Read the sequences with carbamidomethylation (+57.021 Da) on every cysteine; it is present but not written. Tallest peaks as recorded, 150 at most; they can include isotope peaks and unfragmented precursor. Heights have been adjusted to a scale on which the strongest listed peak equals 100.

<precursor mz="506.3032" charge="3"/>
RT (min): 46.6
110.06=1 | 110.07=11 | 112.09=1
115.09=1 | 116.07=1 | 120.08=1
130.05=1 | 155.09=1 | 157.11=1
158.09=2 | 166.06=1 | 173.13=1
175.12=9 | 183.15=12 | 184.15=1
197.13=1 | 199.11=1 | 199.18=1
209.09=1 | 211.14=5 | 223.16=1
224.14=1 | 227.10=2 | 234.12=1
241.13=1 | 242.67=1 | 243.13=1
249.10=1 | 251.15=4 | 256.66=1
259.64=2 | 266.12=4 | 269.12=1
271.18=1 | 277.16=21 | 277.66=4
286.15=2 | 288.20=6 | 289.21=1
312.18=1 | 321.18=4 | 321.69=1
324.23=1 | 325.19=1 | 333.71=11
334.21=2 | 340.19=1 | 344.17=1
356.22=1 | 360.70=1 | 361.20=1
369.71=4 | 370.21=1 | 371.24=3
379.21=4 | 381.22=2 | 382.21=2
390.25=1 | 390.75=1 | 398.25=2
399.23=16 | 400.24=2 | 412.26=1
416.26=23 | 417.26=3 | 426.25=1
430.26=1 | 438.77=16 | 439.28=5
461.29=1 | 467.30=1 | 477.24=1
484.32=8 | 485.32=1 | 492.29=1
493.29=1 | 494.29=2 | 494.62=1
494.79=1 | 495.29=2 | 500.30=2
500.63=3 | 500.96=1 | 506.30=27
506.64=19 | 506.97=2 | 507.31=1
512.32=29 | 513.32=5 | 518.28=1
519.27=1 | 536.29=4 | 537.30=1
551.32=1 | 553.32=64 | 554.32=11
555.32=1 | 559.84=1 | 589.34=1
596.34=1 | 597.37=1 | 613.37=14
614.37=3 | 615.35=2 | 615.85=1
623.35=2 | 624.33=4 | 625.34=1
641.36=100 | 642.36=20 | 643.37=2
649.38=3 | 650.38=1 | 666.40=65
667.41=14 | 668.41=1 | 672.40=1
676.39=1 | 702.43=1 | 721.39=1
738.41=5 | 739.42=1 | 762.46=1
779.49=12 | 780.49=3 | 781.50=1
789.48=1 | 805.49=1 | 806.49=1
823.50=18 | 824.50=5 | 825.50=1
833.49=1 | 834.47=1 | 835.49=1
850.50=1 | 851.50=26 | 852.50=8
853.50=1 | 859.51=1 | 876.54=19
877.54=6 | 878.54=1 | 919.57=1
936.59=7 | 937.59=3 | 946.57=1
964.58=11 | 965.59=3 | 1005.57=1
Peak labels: 110.07 imm. H | 112.09 imm. R-NH3 | 157.11 y(1)-H2O | 158.09 y(1)-NH3 | 175.12 y(1) | 183.15 internal-PI-CO | 184.15 internal-PI-CO M+1 | 199.11 internal-EP-CO | 209.09 internal-EP-H2O | 211.14 internal-PI | 223.16 internal-LH-CO | 227.10 internal-EP | 243.13 internal-EL | 251.15 internal-LH | 256.66 b(4)(2+) | 266.12 internal-HQ | 269.12 b(2)-NH3 | 271.18 y(2)-NH3 | 277.16 y(4)(2+) | 277.66 y(4)(2+) M+1 | 286.15 b(2) | 288.20 y(2) | 289.21 y(2) M+1 | 312.18 b(5)-H2O(2+) | 321.18 b(5)(2+) | 321.69 b(5)(2+) M+1 | 324.23 internal-PIL | 325.19 y(5)-NH3(2+) | 333.71 y(5)(2+) | 334.21 y(5)(2+) M+1 | 340.19 internal-LEP | 360.70 b(6)-H2O(2+) | 361.20 b(6)-NH3(2+) | 369.71 b(6)(2+) | 370.21 b(6)(2+) M+1 | 371.24 a(3) | 379.21 internal-LHQ | 381.22 b(3)-H2O | 382.21 b(3)-NH3 | 390.25 y(6)(2+) | 390.75 y(6)(2+) M+1 | 398.25 y(3)-H2O | 399.23 b(3) | 400.24 b(3) M+1 | 416.26 y(3) | 417.26 y(3) M+1 | 426.25 b(7)(2+) | 430.26 y(7)-NH3(2+) | 438.77 y(7)(2+) | 439.28 y(7)(2+) M+1 | 461.29 internal-PILH | 484.32 a(4) | 485.32 a(4) M+1 | 492.29 internal-ILHQ | 494.29 y(8)-H2O(2+) | 494.79 y(8)-H2O(2+) M+1 | 500.30 precursor-H2O(3+) | 500.63 precursor-NH3(3+) | 500.96 precursor-NH3(3+) M+1 | 506.30 precursor(3+) | 506.64 precursor(3+) M+1 | 506.97 precursor(3+) M+2 | 507.31 precursor(3+) M+3 | 512.32 b(4) | 513.32 b(4) M+1 | 536.29 y(4)-NH3 | 551.32 b(9)(2+) | 553.32 y(4) | 554.32 y(4) M+1 | 555.32 y(4) M+2 | 559.84 y(9)(2+) | 589.34 internal-PILHQ | 613.37 a(5) | 614.37 a(5) M+1 | 615.35 b(10)(2+) | 615.85 b(10)(2+) M+1 | 623.35 b(5)-H2O | 624.33 b(5)-NH3 | 625.34 b(5)-NH3 M+1 | 641.36 b(5) | 642.36 b(5) M+1 | 643.37 b(5) M+2 | 649.38 y(5)-NH3 | 650.38 y(5)-NH3 M+1 | 666.40 y(5) | 667.41 y(5) M+1 | 668.41 y(5) M+2 | 702.43 internal-PILHQL | 721.39 b(6)-NH3 | 738.41 b(6) | 739.42 b(6) M+1 | 762.46 y(6)-NH3 | 779.49 y(6) | 780.49 y(6) M+1 | 823.50 a(7) | 824.50 a(7) M+1 | 833.49 b(7)-H2O | 834.47 b(7)-NH3 | 851.50 b(7) | 852.50 b(7) M+1 | 853.50 b(7) M+2 | 859.51 y(7)-NH3 | 876.54 y(7) | 877.54 y(7) M+1 | 878.54 y(7) M+2 | 936.59 a(8) | 937.59 a(8) M+1 | 946.57 b(8)-H2O | 964.58 b(8) | 965.59 b(8) M+1
Proposed sequence: RELLEPILHQLR (confidence 0.99)
Modified residues: none
Elemental formula: C68H117N21O18
Precursor error: -0.5 ppm
Explained intensity: 96%
From protein: Inositol hexakisphosphate kinase 3 (IP6K3, Q96PC2)
Taxon: Homo sapiens
Measured neutral mass: 1515.888 Da
Residues the ladder does not order: R1-E2

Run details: This one is from Homo sapiens. Protease for the digest: trypsin. Spectra were acquired by HCD fragmentation.